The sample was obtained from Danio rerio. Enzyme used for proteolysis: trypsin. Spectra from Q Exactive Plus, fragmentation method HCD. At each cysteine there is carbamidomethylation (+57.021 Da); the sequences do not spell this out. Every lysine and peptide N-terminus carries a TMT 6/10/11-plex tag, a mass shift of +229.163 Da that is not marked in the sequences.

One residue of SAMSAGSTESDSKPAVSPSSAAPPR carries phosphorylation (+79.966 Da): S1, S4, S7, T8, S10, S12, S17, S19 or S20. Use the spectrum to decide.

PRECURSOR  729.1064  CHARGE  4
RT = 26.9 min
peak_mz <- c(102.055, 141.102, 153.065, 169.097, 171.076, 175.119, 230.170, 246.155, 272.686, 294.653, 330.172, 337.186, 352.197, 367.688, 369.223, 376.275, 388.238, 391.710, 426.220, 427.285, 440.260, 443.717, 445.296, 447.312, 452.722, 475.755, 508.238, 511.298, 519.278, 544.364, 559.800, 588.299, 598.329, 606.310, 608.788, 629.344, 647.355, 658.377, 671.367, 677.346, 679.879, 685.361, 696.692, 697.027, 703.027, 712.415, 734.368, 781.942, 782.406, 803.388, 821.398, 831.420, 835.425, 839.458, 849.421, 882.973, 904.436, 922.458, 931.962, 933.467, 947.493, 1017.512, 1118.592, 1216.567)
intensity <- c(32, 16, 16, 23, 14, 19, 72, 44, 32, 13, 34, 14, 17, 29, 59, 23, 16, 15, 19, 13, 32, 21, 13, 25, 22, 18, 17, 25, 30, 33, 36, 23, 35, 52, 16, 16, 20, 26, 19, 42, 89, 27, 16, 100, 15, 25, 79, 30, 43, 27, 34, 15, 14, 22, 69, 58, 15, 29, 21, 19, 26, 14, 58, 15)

A fit to y8++ at 391.710, y7+ at 685.361 and y8+ at 782.406 is obtained with S17 and not with S19. The fragment evidence, y6+ at 598.329, y7+ at 685.361 and y8+ at 782.406, agrees with S17 but not with S20. Checked against y12++ at 608.788, b13++ at 849.421 and b15++ at 933.467: S17 fits, no fit for S12. The modification is assigned to S17: SAMSAGSTESDSKPAVS[Phospho]PSSAAPPR.

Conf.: 0.99
Labelled peaks:
* 175.12 = y1+
* 369.22 = y3+
* 440.26 = y4+
* 511.30 = y5+
* 598.33 = y6+
* 685.36 = y7+
* 782.41 = y8+
* 391.71 = y8++
* 1216.57 = y12+
* 608.79 = y12++
* 931.96 = y16++
* 388.24 = b2+
* 519.28 = b3+
* 606.31 = b4+
* 677.35 = b5+
* 734.37 = b6+
* 821.40 = b7+
* 849.42 = b13++
* 933.47 = b15++
* 352.20 = y3-NH3+
* 426.22 = y9-H3PO4++
* 475.76 = y10-H3PO4++
* 1118.59 = y12-H3PO4+
* 559.80 = y12-H3PO4++
* 781.94 = y14-H3PO4++
* 839.46 = y15-H3PO4++
* 882.97 = y16-H3PO4++
* 947.49 = y17-H3PO4++
* 588.30 = b4-H2O+
* 803.39 = b7-H2O+
* 904.44 = b8-H2O+
* 1017.51 = b17-H3PO4++
* 141.10 = int. PA-CO
* 169.10 = int. PA
* 337.19 = int. AAPP
* 427.29 = int. SK-H2O
* 445.30 = int. SK
* 647.36 = int. SDSK
* 102.06 = immonium E
* 230.17 = whole tag